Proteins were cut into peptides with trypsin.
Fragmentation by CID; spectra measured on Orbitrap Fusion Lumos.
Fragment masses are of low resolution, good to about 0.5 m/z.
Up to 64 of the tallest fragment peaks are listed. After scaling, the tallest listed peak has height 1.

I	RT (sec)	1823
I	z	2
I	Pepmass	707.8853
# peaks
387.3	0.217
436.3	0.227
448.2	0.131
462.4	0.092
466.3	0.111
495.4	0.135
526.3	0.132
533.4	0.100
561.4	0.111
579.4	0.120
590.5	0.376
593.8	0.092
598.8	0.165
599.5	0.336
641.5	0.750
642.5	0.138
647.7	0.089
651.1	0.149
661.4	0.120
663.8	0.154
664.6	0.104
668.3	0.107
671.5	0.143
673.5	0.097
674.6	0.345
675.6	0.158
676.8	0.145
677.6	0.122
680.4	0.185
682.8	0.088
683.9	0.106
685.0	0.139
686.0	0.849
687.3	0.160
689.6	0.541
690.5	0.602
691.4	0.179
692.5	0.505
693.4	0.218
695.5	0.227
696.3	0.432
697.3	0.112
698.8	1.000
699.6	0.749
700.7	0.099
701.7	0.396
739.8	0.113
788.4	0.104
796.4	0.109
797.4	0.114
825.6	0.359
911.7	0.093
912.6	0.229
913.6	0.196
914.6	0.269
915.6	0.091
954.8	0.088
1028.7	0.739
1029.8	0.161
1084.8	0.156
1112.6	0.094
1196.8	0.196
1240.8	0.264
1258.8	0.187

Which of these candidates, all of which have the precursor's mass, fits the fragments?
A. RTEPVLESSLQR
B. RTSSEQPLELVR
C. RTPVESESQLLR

Answer: A
Match counts for b and y ions: 11 for A, 7 for B and 3 for C.

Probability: 0.99
Explained peaks: 387.3: b3 | 466.3: b4-H2O | 579.4: y10++ | 590.5: y5 | 698.8: parent-H2O++ | 825.6: b7 | 912.6: b8 | 914.6: y8-NH3 | 915.6: y8-NH3 isotope | 1028.7: y9 | 1029.8: y9 isotope | 1084.8: a10 | 1240.8: b11 | 1258.8: y11